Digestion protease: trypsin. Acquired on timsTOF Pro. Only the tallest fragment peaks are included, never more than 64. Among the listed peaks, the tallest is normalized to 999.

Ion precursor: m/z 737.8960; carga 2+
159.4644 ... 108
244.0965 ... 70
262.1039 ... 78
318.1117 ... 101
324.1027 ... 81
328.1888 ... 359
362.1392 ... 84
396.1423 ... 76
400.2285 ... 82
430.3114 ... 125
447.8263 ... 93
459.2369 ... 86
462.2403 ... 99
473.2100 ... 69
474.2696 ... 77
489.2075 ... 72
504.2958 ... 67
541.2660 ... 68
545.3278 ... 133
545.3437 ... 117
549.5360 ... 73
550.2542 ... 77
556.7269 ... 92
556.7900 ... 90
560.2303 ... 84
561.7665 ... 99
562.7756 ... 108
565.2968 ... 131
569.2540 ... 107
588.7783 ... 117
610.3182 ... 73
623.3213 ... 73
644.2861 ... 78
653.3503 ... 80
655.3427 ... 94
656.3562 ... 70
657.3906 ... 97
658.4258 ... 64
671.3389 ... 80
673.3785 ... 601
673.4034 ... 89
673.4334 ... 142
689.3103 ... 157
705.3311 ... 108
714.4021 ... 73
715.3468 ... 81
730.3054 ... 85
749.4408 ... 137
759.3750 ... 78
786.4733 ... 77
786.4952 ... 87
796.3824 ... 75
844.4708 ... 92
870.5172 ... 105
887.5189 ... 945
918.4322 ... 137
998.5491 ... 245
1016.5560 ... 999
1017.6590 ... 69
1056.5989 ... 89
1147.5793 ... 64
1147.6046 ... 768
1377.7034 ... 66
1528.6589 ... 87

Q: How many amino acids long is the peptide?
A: Number of residues: 13.

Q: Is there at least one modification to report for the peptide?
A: No, there is none to report.

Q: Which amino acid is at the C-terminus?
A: K, lysine.

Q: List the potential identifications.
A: VDLMETLQDLGIK (0.99)

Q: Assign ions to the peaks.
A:
b3	328.1888
internal-MET	362.1392
y5	545.3278
y10-H2O^2	565.2968
y6-NH3	656.3562
y6	673.3785
b6	689.3103
y7	786.4733
y8	887.5189
y9-H2O	998.5491
y9	1016.5560
y10	1147.6046

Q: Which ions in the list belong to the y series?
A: y5, y6, y7, y8, y9 and y10.

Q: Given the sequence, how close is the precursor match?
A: A theoretical m/z of 737.8947 puts the error at +1.7 ppm.

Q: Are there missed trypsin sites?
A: It has none.

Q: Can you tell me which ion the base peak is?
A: Ion y9 is the peak at m/z 1016.5560: the last 9 residues (ETLQDLGIK), charge 1+.